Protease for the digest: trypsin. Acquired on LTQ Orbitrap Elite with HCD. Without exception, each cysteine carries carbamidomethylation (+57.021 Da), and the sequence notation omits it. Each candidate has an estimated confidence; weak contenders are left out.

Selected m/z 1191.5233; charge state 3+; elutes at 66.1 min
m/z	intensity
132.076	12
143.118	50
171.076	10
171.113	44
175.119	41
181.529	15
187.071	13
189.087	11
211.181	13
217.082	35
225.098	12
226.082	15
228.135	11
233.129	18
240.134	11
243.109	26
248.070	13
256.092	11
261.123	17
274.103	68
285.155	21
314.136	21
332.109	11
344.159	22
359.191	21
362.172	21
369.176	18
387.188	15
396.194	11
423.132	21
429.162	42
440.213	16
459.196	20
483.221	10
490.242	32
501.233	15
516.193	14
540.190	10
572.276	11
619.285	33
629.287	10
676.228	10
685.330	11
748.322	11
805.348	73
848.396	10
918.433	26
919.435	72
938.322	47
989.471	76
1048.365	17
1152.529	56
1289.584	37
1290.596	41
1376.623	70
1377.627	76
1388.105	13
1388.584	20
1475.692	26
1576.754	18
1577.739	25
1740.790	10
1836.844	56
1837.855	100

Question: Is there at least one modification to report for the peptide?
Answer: No modification to report.

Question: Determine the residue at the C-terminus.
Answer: R = arginine.

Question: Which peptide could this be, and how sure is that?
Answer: AVSEGLNQPTDDSCFDPYTVSHYAIGEEWER, probability 0.99

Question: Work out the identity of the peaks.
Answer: 175.119 -> y1 | 490.242 -> y3 | 619.285 -> y4 | 748.322 -> y5 | 805.348 -> y6 | 918.433 -> y7 | 989.471 -> y8 | 1152.529 -> y9 | 1289.584 -> y10 | 1376.623 -> y11 | 1475.692 -> y12 | 1576.754 -> y13 | 1836.844 -> y15 | 171.113 -> b2 | 387.188 -> b4 | 240.134 -> b3-H2O | 369.176 -> b4-H2O | 143.118 -> a2 | 359.191 -> a4 | 256.092 -> internal SEG-H2O | 274.103 -> internal SEG | 285.155 -> internal GLN | 314.136 -> internal PTD | 332.109 -> internal TDD | 344.159 -> internal PYT-H2O | 362.172 -> internal PYT | 423.132 -> internal CFD | 429.162 -> internal PTDD | 459.196 -> internal SHYA | 516.193 -> internal PTDDS | 676.228 -> internal PTDDSC | 685.330 -> internal PYTVSH | 1290.596 -> y10 isotope | 1377.627 -> y11 isotope | 1837.855 -> y15 isotope

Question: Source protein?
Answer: Fibronectin (Fn1, P11276), residues 2283 to 2313.

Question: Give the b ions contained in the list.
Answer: b2 and b4.